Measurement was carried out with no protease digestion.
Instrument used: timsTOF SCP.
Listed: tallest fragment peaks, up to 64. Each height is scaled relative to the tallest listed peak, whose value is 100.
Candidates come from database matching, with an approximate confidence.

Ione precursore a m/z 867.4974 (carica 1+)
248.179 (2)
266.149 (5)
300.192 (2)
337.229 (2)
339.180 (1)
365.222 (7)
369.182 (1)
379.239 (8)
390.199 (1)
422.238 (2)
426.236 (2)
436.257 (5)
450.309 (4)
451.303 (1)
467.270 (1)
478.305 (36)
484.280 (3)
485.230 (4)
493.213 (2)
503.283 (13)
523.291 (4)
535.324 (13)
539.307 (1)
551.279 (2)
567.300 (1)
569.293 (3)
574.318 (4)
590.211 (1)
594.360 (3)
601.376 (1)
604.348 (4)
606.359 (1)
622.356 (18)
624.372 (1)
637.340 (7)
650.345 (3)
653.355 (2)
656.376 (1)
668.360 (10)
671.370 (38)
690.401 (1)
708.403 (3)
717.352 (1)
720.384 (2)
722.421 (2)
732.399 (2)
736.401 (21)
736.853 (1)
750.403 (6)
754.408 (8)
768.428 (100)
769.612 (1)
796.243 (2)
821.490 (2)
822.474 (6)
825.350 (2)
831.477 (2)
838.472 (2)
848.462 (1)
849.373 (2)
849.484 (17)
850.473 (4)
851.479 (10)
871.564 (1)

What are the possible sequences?
VPPALGSNL
Conf.: 99%

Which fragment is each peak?
390.199: y4, 503.283: y5, 574.318: y6, 671.370: y7, 768.428: y8, 365.222: b4, 478.305: b5, 535.324: b6, 622.356: b7, 736.401: b8, 653.355: y7-H2O, 604.348: b7-H2O, 337.229: a4, 450.309: a5, 594.360: a7, 708.403: a8, 849.484: precursor-H2O, 850.473: precursor-NH3, 266.149: int. PPA, 379.239: int. PPAL, 426.236: int. PALGS, 436.257: int. PPALG, 523.291: int. PPALGS

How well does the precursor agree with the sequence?
Expected m/z 867.4934; deviation +4.6 ppm.

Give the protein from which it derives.
E3 ubiquitin-protein ligase MARCHF7 (MARCHF7, Q9H992), residues 488 to 496.